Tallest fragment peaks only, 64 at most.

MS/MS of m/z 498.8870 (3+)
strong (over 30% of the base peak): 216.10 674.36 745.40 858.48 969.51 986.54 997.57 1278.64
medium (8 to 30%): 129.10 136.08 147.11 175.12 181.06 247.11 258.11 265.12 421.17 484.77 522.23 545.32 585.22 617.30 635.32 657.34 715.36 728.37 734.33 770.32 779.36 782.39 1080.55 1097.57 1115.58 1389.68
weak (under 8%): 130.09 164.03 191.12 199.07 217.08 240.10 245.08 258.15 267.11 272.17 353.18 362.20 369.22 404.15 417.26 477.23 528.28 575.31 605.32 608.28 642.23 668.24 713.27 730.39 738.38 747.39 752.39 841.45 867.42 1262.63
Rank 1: EHNM[Oxidation]NAFLC[Carbamidomethyl]NTK (confidence 90%)
Modifications: oxidation on M4 and carbamidomethylation on C9
Chemical formula: C61H95N19O21S2
Calculated monoisotopic mass: 1493.6391 Da
Precursor error: +0.0 ppm
Intensity explained: 12%
Bonds covered: 7 of 11
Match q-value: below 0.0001
Neutral mass: 1493.639 Da
Order not shown by the fragments: E1-H2, N3-N5, N10-T11
Peak labels: y5 = 635.32, y6 = 782.39, y4 = 522.23, y1-18 = 129.10, y5-18 = 617.30, y1 = 147.11, b5 = 642.23, b6 = 713.27, b2 = 267.11, y3 = 362.20, y1-17 = 130.09
Probably co-isolated: SQYEQLAEQNRK, charge 3, m/z 498.58; its peaks: b2 = 216.10, y3 = 417.26, y4 = 545.32, y5 = 674.36, y6 = 745.40, y7 = 858.48, y8 = 986.54, y9 = 1115.58, y10 = 1278.64

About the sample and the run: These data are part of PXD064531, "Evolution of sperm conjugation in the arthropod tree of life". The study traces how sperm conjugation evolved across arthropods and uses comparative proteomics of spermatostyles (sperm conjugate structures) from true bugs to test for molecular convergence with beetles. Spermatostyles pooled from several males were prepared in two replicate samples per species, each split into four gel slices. Experimental condition: organism: Cuerna striata; material: spermatostyles (pooled from several males); extract: SDS-PAGE gel slice, in-gel tryptic digest; fraction: gel slice 4. Peptides were generated by digestion with trypsin. Note that the instrument was Orbitrap Fusion Lumos.